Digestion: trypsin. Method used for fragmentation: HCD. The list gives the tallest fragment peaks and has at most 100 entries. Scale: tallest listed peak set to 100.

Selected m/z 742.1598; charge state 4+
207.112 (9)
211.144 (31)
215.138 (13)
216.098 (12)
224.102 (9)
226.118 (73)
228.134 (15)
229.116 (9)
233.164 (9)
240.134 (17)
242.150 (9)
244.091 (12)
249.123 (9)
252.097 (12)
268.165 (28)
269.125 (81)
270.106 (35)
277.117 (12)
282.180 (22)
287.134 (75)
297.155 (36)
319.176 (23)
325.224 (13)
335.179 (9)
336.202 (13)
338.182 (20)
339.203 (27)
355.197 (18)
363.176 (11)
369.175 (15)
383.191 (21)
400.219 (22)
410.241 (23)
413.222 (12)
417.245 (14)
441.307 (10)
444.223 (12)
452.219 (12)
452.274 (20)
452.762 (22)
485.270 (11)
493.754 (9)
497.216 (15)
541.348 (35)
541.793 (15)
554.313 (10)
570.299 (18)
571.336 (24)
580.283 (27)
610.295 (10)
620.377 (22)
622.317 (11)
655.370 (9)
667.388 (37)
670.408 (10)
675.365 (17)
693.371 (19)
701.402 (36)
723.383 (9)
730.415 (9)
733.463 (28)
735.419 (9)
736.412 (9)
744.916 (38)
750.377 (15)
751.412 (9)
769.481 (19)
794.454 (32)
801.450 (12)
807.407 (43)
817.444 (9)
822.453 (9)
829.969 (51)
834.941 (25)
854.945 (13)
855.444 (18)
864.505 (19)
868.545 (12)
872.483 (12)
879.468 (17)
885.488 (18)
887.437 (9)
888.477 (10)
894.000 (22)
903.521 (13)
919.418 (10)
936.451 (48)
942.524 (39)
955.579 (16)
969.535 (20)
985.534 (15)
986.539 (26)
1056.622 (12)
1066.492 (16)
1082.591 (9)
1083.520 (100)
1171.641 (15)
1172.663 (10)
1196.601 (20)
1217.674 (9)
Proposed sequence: LPLGAPALMMSPQAVSPGLVRPDLLHER, probability 90%
Modified residues: none
Formula: C132H221N37O36S2
Theoretical neutral mass: 2964.6041 Da
Matched peaks:
- b2, 211.144
- internal GAP, 226.118
- internal APA, 240.134
- internal LGA, 242.150
- internal PLG, 268.165
- internal PAL, 282.180
- y2-17, 287.134
- internal PQA, 297.155
- internal PLGA, 339.203
- internal AVSP, 355.197
- internal PALM, 413.222
- b7, 620.377
- y5, 667.388
- y12(2+), 701.402
- b8, 733.463
- y13-17(2+), 736.412
- y13(2+), 744.916
- y14(2+), 794.454
- y15(2+), 829.969
- b9, 864.505
- y7, 879.468
- y16-17(2+), 885.488
- y16(2+), 894.000
- y17(2+), 942.524